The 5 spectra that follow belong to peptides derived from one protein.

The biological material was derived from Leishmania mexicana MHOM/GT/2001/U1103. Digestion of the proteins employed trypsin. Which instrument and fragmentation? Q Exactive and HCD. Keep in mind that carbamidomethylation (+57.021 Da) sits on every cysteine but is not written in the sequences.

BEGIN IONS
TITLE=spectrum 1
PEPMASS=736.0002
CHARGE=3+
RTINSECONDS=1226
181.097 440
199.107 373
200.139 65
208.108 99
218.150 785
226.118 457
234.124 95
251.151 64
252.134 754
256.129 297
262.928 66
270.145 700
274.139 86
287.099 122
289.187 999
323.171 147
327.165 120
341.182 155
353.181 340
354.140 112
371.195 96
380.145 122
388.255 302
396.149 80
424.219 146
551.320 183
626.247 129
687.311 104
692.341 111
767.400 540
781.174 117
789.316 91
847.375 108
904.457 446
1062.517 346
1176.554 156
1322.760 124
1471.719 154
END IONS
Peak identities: y2 +AK 218.150; y3 +A 289.187; y4 +V 388.255; y5 +Y 551.320; y7 +SE 767.400; y8 +H 904.457; y10 +SA 1062.517; y11 +N 1176.554; y16++ 847.375; b3 +APT 270.145; b4 +A 341.182; y2-H2O 200.139; b3-H2O 252.134; b4-H2O 323.171; b5-H2O 424.219; PT-H2O internal 181.097; PT internal 199.107; TAT-H2O internal 256.129; TAT internal 274.139; NGD internal 287.099; HSE internal 354.140; PTAT internal 371.195; SEY internal 380.145
Call: APTATANGDCANSAHSEYVAAK
Match confidence: near certain, 99%

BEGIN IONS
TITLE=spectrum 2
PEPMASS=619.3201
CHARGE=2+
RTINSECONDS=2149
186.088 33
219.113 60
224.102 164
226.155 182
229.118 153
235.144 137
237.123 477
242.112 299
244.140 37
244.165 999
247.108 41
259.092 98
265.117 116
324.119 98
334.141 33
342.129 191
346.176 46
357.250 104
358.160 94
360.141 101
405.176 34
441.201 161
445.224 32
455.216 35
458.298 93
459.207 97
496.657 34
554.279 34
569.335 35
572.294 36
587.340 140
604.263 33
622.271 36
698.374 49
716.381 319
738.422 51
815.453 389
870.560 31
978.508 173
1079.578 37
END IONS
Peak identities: y2 +PK 244.165; y3 +L 357.250; y4 +T 458.298; y5 +E 587.340; y6 +E 716.381; y7 +V 815.453; y8 +Y 978.508; y2-H2O 226.155; y5-H2O 569.335; y6-H2O 698.374; b3-H2O 242.112; b4-H2O 405.176; VE internal 229.118; TY-CO internal 237.123; TY-H2O internal 247.108; EE internal 259.092; TY internal 265.117; EET-H2O internal 342.129; VEE internal 358.160; EET internal 360.141; VEET internal 459.207
Call: ASTYVEETLPK
Match confidence: near certain, 99%

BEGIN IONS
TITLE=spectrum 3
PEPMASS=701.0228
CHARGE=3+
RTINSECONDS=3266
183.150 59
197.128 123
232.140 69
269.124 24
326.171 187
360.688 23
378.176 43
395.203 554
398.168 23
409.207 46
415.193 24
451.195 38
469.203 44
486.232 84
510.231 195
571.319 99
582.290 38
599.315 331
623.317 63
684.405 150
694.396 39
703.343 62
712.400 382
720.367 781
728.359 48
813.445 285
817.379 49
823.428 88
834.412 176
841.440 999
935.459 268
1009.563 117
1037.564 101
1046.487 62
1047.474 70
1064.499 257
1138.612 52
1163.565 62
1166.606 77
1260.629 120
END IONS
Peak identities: y2 +GR 232.140; y3 +Y 395.203; y4 +D 510.231; y5 +L 623.317; y6 +P 720.367; y6++ 360.688; y7 +N 834.412; y8 +T 935.459; y9 +E 1064.499; y10 +V 1163.565; y10++ 582.290; y11 +P 1260.629; b3 +ERE 415.193; b4 +A 486.232; b5 +L 599.315; b6 +L 712.400; b7 +E 841.440; b9 +PV 1037.564; b10 +E 1166.606; y3-NH3 378.176; y6-NH3 703.343; y7-NH3 817.379; y9-H2O 1046.487; y9-NH3 1047.474; b2-NH3 269.124; b3-NH3 398.168; b4-NH3 469.203; b6-H2O 694.396; b7-H2O 823.428; a5 571.319; a6 684.405; a7 813.445; a9 1009.563; a10 1138.612; PV internal 197.128; EPV internal 326.171
Call: EREALLEPVETNPLDYGR
Match confidence: near certain, 99%

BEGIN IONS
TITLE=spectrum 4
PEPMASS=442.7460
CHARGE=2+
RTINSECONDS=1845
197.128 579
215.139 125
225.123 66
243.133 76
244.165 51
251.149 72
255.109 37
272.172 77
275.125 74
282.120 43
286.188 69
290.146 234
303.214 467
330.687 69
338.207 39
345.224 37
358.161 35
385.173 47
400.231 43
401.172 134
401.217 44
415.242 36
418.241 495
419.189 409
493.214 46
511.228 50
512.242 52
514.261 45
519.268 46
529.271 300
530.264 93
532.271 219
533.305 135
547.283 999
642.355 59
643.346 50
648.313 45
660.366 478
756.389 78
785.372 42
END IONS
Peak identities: y2 +RK 303.214; y3 +D 418.241; y4 +E 547.283; y5 +L 660.366; y5++ 330.687; b2 +[Gln->pyro-Glu]-QL 225.123; b3 +L 338.207; y2-NH3 286.188; y3-H2O 400.231; y3-NH3 401.217; y4-H2O 529.271; y5-H2O 642.355; y5-NH3 643.346; a2 197.128; LE-CO internal 215.139; LE internal 243.133; LED internal 358.161; LEDR internal 514.261
Call: [Gln->pyro-Glu]-QLLEDRK
Match confidence: near certain, 98%

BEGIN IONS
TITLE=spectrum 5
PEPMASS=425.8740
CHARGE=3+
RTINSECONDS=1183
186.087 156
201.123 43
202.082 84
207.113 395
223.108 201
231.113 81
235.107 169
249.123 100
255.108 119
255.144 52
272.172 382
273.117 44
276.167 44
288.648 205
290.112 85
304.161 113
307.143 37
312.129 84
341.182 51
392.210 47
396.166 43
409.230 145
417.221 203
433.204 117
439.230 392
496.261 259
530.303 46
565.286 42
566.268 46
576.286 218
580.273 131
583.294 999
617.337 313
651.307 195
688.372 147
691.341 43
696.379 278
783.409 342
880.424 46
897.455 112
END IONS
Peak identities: y2 +PR 272.172; y3 +H 409.230; y4 +S 496.261; y5 +S 583.294; y6 +L 696.379; y7 +S 783.409; y7++ 392.210; y8 +N 897.455; y2-NH3 255.144; y5-H2O 565.286; y5-NH3 566.268; y8-NH3 880.424; b3-H2O 290.112; AN internal 186.087; SL internal 201.123; NS internal 202.082; YA-CO internal 207.113; YA internal 235.107; ANS-H2O internal 255.108; ANS internal 273.117; SSH internal 312.129
Call: GSYANSLSSHPR
Match confidence: near certain, 99%

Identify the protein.
Uncharacterized protein (LMXM_32_2440, E9B483).

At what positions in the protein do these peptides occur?
APTATANGDCANSAHSEYVAAK (62-83), ASTYVEETLPK (168-178), QLLEDRK (343-349), EREALLEPVETNPLDYGR (350-367), GSYANSLSSHPR (378-389).

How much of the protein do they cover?
70 of 502 residues (14%).